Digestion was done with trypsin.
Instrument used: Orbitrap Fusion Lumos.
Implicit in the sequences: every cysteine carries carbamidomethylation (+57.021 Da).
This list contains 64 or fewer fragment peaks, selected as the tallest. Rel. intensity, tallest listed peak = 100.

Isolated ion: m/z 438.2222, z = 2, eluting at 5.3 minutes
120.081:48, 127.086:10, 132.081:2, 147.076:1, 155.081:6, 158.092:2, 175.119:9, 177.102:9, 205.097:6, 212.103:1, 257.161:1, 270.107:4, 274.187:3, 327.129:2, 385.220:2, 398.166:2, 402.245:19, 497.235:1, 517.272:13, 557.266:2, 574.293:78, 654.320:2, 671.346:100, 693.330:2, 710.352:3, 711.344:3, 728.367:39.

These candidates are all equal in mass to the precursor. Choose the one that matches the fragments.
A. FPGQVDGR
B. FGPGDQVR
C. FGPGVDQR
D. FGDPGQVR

Choice B, FGPGDQVR.

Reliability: 0.99
Peak assignments: y(6) at 671.35, y(5) at 574.29, imm. F at 120.08, y(7) at 728.37, y(3) at 402.25, y(4) at 517.27, GP-CO internal at 127.09, y(1) at 175.12, a(2) at 177.10, b(2) at 205.10, GP internal at 155.08, PGD internal at 270.11, y(2) at 274.19, y(7)-H2O at 710.35, y(7)-NH3 at 711.34, PGDQ internal at 398.17, y(6)-NH3 at 654.32, y(3)-NH3 at 385.22, y(5)-NH3 at 557.27, GPGD internal at 327.13, y(1)-NH3 at 158.09, PGDQV internal at 497.24, GPG internal at 212.10, y(2)-NH3 at 257.16